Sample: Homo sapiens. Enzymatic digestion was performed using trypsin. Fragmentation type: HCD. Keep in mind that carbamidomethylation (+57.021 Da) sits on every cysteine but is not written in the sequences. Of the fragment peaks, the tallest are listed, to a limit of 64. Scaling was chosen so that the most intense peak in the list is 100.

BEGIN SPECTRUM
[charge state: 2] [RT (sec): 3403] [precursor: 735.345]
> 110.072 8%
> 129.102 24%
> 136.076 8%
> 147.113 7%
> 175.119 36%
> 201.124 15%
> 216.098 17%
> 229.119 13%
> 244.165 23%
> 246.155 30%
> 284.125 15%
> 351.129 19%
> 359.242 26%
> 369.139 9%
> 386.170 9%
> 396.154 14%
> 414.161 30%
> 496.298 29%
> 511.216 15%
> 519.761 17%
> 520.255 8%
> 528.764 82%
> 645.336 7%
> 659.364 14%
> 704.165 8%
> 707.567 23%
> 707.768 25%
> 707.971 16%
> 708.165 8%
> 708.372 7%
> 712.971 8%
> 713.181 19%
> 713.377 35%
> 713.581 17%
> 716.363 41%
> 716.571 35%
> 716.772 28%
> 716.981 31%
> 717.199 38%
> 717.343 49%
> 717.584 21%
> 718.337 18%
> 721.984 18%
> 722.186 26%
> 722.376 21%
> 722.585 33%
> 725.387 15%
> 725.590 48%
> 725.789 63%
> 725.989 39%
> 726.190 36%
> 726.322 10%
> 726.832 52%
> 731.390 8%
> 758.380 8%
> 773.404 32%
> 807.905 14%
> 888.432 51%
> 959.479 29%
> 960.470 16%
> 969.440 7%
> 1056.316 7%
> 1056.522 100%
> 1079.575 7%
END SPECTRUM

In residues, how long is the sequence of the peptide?
Residue count: 13.

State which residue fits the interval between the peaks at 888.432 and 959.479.
The gap is 71.047, which matches alanine (A), residue mass 71.037.

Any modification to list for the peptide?
Yes. The peptide carries the following: cyclisation to pyroglutamate on the N-terminus.

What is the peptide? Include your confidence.
1. [Gln->pyro-Glu]-QSTNPADNYHLAR: near certain, 99%

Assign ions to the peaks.
imm H 110.072, imm Y 136.076, y(1) 175.119, y(2) 246.155, int(PAD) 284.125, y(3) 359.242, a(4) 386.170, b(4)-H2O 396.154, b(4) 414.161, y(4) 496.298, b(5) 511.216, y(9)-H2O^2+ 519.761, y(9)-NH3^2+ 520.255, y(9)^2+ 528.764, y(5) 659.364, prec-NH3^2+ 726.832, y(6) 773.404, y(7) 888.432, y(8) 959.479, y(9) 1056.522

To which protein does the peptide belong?
Transcription initiation factor TFIID subunit 8 (TAF8, Q7Z7C8), residues 21 to 33.

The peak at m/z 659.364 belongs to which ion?
That peak, m/z 659.364, is y(5): the last 5 residues (YHLAR), charge 1+.

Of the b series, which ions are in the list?
b4 and b5.